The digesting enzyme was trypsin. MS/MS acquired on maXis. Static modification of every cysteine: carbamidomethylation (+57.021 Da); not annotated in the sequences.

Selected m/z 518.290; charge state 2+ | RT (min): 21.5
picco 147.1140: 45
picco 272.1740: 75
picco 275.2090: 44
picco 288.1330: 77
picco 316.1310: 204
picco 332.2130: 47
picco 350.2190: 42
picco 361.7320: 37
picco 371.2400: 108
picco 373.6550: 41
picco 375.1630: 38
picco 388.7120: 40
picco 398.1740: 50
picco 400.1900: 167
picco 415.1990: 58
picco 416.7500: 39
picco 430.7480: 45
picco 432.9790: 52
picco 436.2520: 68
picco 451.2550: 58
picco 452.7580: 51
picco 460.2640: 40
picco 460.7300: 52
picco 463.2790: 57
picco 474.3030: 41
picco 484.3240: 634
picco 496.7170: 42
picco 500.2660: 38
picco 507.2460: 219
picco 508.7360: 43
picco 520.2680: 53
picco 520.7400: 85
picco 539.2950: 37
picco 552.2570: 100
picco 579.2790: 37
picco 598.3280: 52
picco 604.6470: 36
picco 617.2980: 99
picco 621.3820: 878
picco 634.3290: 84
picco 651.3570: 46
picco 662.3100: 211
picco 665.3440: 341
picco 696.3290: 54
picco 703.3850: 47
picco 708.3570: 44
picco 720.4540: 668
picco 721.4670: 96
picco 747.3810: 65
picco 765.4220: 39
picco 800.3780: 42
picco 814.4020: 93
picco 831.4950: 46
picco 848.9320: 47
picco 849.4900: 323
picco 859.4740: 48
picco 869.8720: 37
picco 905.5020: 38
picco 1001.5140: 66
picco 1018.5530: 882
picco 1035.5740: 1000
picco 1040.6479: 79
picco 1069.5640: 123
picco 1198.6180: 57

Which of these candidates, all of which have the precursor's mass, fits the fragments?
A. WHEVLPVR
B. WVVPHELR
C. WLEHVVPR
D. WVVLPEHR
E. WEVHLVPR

E, which is WEVHLVPR.

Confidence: 0.99
Peak assignments: 272.1740 -> y2, 371.2400 -> y3, 484.3240 -> y4, 621.3820 -> y5, 720.4540 -> y6, 849.4900 -> y7, 316.1310 -> b2, 415.1990 -> b3, 552.2570 -> b4, 665.3440 -> b5, 831.4950 -> y7-H2O, 288.1330 -> a2, 1035.5740 -> prec, 350.2190 -> internal VHL